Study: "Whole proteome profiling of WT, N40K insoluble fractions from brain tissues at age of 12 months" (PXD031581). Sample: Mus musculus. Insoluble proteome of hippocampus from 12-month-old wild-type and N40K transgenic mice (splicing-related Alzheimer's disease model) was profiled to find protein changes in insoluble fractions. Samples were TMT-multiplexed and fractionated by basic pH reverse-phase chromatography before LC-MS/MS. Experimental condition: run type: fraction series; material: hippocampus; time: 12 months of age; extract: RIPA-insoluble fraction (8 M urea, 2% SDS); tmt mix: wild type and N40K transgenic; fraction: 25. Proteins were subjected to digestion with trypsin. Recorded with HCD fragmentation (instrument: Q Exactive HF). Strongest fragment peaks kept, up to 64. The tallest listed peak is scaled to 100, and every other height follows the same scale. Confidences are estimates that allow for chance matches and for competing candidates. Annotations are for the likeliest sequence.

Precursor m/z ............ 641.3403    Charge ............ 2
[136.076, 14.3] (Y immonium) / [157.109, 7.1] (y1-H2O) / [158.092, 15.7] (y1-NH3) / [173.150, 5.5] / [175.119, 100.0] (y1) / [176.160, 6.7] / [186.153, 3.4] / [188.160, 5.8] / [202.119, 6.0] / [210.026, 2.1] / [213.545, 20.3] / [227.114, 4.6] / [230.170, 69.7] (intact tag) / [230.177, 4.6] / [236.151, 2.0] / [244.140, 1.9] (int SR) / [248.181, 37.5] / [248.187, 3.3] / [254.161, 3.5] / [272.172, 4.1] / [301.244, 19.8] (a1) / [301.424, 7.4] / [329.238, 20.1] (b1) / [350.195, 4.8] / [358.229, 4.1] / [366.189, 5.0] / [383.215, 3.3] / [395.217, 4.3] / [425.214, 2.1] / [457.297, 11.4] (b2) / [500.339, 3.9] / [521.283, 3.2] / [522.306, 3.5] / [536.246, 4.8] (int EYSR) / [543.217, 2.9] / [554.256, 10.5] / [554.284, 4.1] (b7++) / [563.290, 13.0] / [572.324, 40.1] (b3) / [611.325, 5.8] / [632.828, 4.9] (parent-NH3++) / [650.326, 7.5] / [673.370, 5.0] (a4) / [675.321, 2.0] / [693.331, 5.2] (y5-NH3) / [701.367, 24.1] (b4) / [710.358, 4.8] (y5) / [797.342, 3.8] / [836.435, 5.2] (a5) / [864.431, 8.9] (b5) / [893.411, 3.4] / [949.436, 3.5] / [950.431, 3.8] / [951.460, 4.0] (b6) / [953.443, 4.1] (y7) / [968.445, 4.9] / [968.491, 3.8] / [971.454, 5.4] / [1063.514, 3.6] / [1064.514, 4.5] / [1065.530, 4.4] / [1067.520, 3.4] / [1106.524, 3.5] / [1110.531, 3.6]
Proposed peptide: [+229.1629]-VQDEYSRR
Estimated probability: 0.99
PTMs: a TMT 6/10/11-plex tag on the N-terminus
Formula: C51[13C]4H89N16[15N]O18
Precursor mass error: -1.2 ppm
Cleavages seen: 7 of 7
From protein: Synaptic vesicle glycoprotein 2A (Sv2a, Q9JIS5)
Protein positions: 37-44
Taxon: Mus musculus
Precursor neutral mass: 1280.666 Da
Order not shown by the fragments: none